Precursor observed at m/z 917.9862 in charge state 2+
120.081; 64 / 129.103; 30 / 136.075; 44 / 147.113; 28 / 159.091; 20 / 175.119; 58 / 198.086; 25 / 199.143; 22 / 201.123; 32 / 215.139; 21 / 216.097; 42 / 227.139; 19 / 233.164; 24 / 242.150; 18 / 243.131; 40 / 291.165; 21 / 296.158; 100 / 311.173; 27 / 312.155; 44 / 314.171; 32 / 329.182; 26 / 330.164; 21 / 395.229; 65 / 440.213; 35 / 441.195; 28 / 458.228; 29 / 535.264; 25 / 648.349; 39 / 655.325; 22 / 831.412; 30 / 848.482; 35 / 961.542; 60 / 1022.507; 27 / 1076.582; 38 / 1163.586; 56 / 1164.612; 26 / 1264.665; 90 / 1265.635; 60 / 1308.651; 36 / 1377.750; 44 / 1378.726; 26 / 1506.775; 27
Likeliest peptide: QSLELTSDLSILQMTR
Certainty: high, 90%
Mods: none; Chemical formula: C77H135N21O28S; Monoisotopic mass: 1833.9506 Da; Bonds covered: 11 of 15; Source protein: Sarcolemmal membrane-associated protein (Slmap, P0C219); Protein's organism: Rattus norvegicus; Measured neutral mass: 1833.958 Da; Residues whose order the peaks leave open: Q1-S2, S10-I11, Q13-T15
Matched peaks:
120.081; 64 "?" / 129.103; 30 "?" / 136.075; 44 "?" / 147.113; 28 "?" / 159.091; 20 "?" / 175.119; 58 "y1" / 198.086; 25 "b2-H2O" / 199.143; 22 "?" / 201.123; 32 "int SL" / 215.139; 21 "int LT" / 216.097; 42 "b2" / 227.139; 19 "?" / 233.164; 24 "?" / 242.150; 18 "int LQ" / 243.131; 40 "int LE" / 291.165; 21 "?" / 296.158; 100 "?" / 311.173; 27 "b3-H2O" / 312.155; 44 "b3-NH3" / 314.171; 32 "?" / 329.182; 26 "b3" / 330.164; 21 "int SLE" / 395.229; 65 "?" / 440.213; 35 "b4-H2O" / 441.195; 28 "b4-NH3" / 458.228; 29 "b4" / 535.264; 25 "y4" / 648.349; 39 "y5" / 655.325; 22 "b6-NH3" / 831.412; 30 "?" / 848.482; 35 "y7" / 961.542; 60 "y8" / 1022.507; 27 "?" / 1076.582; 38 "y9" / 1163.586; 56 "y10" / 1164.612; 26 "?" / 1264.665; 90 "y11" / 1265.635; 60 "?" / 1308.651; 36 "?" / 1377.750; 44 "y12" / 1378.726; 26 "?" / 1506.775; 27 "y13"

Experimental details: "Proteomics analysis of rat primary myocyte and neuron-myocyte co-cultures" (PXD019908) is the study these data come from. The sample analysed here came from Rattus norvegicus. The sample: material: neonatal cardiomyocyte and sympathetic neuron co-culture cells; treatment: co-culture with sympathetic stellate neurons. The digestion used trypsin. These spectra were measured on Q Exactive.